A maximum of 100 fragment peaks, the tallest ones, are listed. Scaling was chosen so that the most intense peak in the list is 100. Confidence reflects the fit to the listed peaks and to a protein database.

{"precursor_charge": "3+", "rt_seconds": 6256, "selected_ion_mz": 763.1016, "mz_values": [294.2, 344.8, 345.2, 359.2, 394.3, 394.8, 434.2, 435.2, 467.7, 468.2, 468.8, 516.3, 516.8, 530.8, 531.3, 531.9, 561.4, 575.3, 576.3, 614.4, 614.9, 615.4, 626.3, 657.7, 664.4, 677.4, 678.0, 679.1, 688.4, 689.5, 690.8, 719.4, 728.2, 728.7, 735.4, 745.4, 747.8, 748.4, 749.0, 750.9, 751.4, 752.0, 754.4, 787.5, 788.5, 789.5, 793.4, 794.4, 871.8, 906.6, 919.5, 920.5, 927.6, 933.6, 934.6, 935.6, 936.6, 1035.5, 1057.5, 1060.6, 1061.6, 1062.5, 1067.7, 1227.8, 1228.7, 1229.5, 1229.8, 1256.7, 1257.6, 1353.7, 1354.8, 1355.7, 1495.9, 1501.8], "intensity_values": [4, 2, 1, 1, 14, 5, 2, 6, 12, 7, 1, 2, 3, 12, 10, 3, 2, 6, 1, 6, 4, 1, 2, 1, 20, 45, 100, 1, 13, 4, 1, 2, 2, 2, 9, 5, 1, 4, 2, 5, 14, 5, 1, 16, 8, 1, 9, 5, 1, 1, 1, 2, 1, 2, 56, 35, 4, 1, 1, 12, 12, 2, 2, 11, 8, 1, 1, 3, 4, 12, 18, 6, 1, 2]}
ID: (tmtpro)-AAGALVFPPVPGLPFNPYR
Probability: 99%
Modifications: a TMTpro tag on the N-terminus
Chemical formula: C105[13C]7H168N24[15N]2O25
Precursor error: -0.9 ppm
Share of listed intensity explained: 52%
Backbone bonds with an ion: 8 of 18
Observed mass: 2286.283 Da
Residues the ladder does not order: A1-A4, P9-V10, P11-L13, P14-N16, P17-R19
Peak annotations:
435.2  y3 +PYR
793.4  y6 +PFN
1060.6  y9 +PGL
530.8  y9++
1256.7  y11 +PV
1353.7  y12 +P
677.4  y12++
750.9  y13++ +F
575.3  b4
688.4  b5 +L
344.8  b5++
787.5  b6 +V
394.3  b6++
934.6  b7 +F
467.7  b7++
1227.8  b10 +PPV
614.4  b10++
748.4  b13++ +PGL
576.3  b4 isotope
689.5  b5 isotope
788.5  b6 isotope
794.4  y6 isotope
935.6  b7 isotope
1228.7  b10 isotope

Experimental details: The sample was prepared from Streptomyces formicae. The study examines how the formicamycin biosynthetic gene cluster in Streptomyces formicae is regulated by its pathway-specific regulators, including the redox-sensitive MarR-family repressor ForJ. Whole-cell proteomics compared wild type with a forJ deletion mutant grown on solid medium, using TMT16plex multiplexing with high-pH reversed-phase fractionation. Conditions of this sample: material: whole-cell biomass; medium: SFM agar; time: 5 days growth. Cleaved with trypsin. Spectra were acquired by CID fragmentation; the instrument was Orbitrap Eclipse. MS2 resolution: low (0.5 m/z tolerance).